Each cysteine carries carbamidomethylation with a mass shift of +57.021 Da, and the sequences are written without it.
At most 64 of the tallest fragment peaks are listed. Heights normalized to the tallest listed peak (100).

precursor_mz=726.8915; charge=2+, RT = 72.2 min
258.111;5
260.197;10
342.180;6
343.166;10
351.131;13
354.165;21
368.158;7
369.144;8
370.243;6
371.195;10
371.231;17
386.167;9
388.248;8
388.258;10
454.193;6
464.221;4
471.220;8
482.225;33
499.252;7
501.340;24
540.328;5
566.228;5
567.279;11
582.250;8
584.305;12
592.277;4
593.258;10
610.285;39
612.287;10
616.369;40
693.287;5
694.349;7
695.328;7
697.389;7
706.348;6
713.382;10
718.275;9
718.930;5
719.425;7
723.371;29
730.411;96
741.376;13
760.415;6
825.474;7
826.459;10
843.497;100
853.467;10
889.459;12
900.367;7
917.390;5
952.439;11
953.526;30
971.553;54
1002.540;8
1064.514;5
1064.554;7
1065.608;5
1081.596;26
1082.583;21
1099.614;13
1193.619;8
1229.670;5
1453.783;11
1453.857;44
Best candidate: (-17.03)-QLEQQLNDLQIK (confidence 0.50); (-17.03)-QLEQQLNDIQIK (confidence 0.50)
Mass alone cannot separate the I and L versions.
Precursor neutral mass: 1451.768 Da
Fragment annotation (first sequence):
258.111;5 (int. EQ)
260.197;10 (y2)
342.180;6 (unassigned)
343.166;10 (unassigned)
351.131;13 (unassigned)
354.165;21 (b3)
368.158;7 (int. EQQ-H2O)
369.144;8 (unassigned)
370.243;6 (y3-H2O)
371.195;10 (int. LEQ)
371.231;17 (y3-NH3)
386.167;9 (int. EQQ)
388.248;8 (unassigned)
388.258;10 (y3)
454.193;6 (unassigned)
464.221;4 (b4-H2O)
471.220;8 (int. QLND)
482.225;33 (b4)
499.252;7 (int. LEQQ)
501.340;24 (y4)
540.328;5 (unassigned)
566.228;5 (unassigned)
567.279;11 (unassigned)
582.250;8 (unassigned)
584.305;12 (unassigned)
592.277;4 (b5-H2O)
593.258;10 (b5-NH3)
610.285;39 (b5)
612.287;10 (unassigned)
616.369;40 (y5)
693.287;5 (unassigned)
694.349;7 (unassigned)
695.328;7 (unassigned)
697.389;7 (unassigned)
706.348;6 (b6-NH3)
713.382;10 (y6-NH3)
718.275;9 (unassigned)
718.930;5 (unassigned)
719.425;7 (unassigned)
723.371;29 (b6)
730.411;96 (y6)
741.376;13 (unassigned)
760.415;6 (unassigned)
825.474;7 (unassigned)
826.459;10 (y7-NH3)
843.497;100 (y7)
853.467;10 (unassigned)
889.459;12 (unassigned)
900.367;7 (unassigned)
917.390;5 (unassigned)
952.439;11 (b8)
953.526;30 (unassigned)
971.553;54 (y8)
1002.540;8 (unassigned)
1064.514;5 (unassigned)
1064.554;7 (unassigned)
1065.608;5 (unassigned)
1081.596;26 (y9-H2O)
1082.583;21 (y9-NH3)
1099.614;13 (y9)
1193.619;8 (unassigned)
1229.670;5 (unassigned)
1453.783;11 (unassigned)
1453.857;44 (unassigned)

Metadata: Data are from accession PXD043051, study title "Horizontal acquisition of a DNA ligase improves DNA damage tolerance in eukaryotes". Material from Adineta vaga was analysed. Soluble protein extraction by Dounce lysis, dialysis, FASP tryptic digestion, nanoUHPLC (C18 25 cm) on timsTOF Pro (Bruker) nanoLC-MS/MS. Proteolytic enzyme: trypsin. These spectra were measured on timsTOF Pro.